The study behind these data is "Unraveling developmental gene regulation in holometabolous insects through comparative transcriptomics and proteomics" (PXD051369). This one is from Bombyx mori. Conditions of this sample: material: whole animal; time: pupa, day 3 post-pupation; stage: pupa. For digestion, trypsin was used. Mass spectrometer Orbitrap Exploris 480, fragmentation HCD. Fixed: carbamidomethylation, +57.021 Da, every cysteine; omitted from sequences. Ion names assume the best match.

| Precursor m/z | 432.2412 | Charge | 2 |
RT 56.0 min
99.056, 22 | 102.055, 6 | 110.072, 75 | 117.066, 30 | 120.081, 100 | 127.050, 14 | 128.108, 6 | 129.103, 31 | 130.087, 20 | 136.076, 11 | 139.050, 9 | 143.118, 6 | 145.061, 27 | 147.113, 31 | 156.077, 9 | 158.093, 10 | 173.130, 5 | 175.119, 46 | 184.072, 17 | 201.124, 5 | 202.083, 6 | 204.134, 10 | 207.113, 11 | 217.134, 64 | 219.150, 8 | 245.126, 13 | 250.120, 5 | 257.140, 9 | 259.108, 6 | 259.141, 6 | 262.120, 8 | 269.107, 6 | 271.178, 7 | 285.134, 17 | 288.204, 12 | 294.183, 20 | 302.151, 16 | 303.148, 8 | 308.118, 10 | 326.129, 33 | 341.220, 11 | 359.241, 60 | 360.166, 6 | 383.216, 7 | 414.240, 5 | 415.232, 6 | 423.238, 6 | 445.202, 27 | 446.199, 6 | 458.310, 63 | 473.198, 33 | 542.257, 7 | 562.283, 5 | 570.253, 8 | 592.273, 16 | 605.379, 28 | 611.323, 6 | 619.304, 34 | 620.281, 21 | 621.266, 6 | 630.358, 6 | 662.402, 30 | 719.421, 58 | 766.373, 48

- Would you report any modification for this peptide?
  No, there is none to report.

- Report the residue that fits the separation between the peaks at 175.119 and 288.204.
  Spacing 113.085 -> leucine or isoleucine (L/I), residue mass 113.084.

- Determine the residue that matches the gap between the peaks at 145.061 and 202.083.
  Here the gap is 57.022, a match for glycine (G) with its residue mass of 57.021.

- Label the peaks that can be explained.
  a2 117.066, imm F 120.081, b2-H2O 127.050, b2 145.061, y1-NH3 158.093, y1 175.119, b3-H2O 184.072, b3 202.083, int GGF 262.120, y2-NH3 271.178, y2 288.204, y3 359.241, prec-H2O++ 423.238, y4 458.310, y5 605.379, y6 662.402, y7 719.421

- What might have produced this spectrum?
  GSGGFVALR
Est. probability: 99%
Not ruled out: n/a

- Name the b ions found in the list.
  b2 and b3.

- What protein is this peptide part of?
  Uncharacterized protein (A0A8R2G8Y8), residues 628 to 636; it is shared, with other genes numbering 2.

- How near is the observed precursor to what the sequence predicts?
  Theoretical m/z = 432.2403, thus error = +2.0 ppm.